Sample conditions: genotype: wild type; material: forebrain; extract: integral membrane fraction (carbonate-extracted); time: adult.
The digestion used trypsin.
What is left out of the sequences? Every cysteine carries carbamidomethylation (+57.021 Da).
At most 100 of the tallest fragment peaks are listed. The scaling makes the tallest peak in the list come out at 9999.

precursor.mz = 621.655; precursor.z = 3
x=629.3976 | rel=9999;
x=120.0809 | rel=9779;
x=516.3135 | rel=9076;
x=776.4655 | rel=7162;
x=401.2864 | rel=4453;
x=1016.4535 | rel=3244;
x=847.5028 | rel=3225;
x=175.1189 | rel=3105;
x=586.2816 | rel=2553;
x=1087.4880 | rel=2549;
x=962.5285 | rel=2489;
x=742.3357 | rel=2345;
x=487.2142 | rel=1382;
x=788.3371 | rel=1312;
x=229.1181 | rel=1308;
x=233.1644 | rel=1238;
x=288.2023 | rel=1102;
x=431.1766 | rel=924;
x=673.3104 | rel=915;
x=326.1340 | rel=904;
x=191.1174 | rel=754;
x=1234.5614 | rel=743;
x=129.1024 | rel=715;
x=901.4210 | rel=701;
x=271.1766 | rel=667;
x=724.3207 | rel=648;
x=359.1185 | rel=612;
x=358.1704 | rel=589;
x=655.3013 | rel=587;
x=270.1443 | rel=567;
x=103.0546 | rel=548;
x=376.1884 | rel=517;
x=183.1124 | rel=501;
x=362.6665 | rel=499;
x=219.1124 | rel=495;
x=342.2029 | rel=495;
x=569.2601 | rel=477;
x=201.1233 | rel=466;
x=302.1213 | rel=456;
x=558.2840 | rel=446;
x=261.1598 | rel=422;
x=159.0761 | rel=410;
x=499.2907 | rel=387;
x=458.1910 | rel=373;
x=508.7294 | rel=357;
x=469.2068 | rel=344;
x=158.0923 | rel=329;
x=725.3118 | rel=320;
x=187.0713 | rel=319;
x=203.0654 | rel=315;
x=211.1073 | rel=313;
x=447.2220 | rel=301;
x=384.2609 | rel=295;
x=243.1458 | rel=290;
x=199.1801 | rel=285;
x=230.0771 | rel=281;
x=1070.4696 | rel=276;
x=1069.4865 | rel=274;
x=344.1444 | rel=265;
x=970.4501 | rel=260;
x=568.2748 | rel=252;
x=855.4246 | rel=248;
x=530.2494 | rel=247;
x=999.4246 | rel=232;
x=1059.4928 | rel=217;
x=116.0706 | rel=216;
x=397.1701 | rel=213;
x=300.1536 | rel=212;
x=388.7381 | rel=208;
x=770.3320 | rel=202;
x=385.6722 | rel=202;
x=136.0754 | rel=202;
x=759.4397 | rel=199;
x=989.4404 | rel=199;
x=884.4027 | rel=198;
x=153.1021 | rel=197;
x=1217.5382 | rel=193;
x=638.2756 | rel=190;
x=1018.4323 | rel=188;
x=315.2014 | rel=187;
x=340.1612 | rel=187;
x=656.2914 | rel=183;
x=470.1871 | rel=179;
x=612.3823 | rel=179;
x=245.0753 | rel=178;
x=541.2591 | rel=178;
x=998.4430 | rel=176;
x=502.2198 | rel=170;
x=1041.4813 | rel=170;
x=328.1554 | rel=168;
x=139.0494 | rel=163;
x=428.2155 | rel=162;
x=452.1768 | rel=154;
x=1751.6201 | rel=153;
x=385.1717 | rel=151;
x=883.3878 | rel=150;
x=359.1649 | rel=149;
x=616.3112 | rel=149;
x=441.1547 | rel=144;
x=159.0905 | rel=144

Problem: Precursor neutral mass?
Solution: Using (m/z − 1.00728) × 3, the mass is 1861.943 Da.

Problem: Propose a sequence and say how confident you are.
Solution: KNDEVSS(fo)LDAFLDLIR
Reliability: 90%

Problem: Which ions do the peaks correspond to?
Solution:
- y1, 175.1189
- y2, 288.2023
- y3, 401.2864
- y4, 516.3135
- y5, 629.3976
- y5^2, 315.2014
- y6, 776.4655
- y6^2, 388.7381
- y7, 847.5028
- y8, 962.5285
- b2, 243.1458
- b3, 358.1704
- b4, 487.2142
- b5, 586.2816
- b6, 673.3104
- b7, 788.3371
- b8, 901.4210
- b9, 1016.4535
- b9^2, 508.7294
- b10, 1087.4880
- b11, 1234.5614
- y1-NH3, 158.0923
- y2-NH3, 271.1766
- y3-NH3, 384.2609
- y4-NH3, 499.2907
- y6-NH3, 759.4397
- b3-H2O, 340.1612
- b4-H2O, 469.2068
- b4-NH3, 470.1871
- b5-H2O, 568.2748
- b5-NH3, 569.2601
- b6-H2O, 655.3013
- b6-NH3, 656.2914
- b6-H2O^2, 328.1554
- b7-H2O, 770.3320
- b7-H2O^2, 385.6722
- b8-NH3, 884.4027
- b9-H2O, 998.4430
- b9-NH3, 999.4246
- b10-H2O, 1069.4865
- b10-NH3, 1070.4696
- b11-NH3, 1217.5382
- a5, 558.2840
- a10, 1059.4928
- internal DA-CO, 159.0761
- internal DA, 187.0713
- internal AF-CO, 191.1174
- internal EV-CO, 201.1233
- internal SS(fo), 203.0654
- internal EV-H2O, 211.1073
- internal AF, 219.1124
- internal EV, 229.1181
- internal ND, 230.0771
- internal FL-CO, 233.1644
- internal DE, 245.0753
- internal FL, 261.1598
- internal LDA, 300.1536
- internal DEV-H2O, 326.1340
- internal LDL, 342.2029
- internal DEV, 344.1444
- internal NDE, 359.1185
- internal FLD, 376.1884
- internal DEVS, 431.1766
- internal LDAF, 447.2220
- internal NDEV, 458.1910
- Imm-F, 120.0809

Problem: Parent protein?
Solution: Excitatory amino acid transporter 2 (Slc1a2, P43006), residues 158 to 173.

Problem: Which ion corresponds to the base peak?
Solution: m/z 629.3976 is identified as y5, representing the last 5 residues (LDLIR), charge 1+.

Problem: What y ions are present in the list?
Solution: y1, y2, y3, y4, y5, y6, y7 and y8.

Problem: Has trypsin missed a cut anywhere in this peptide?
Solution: Cleavage did not occur after K1; the total is 1.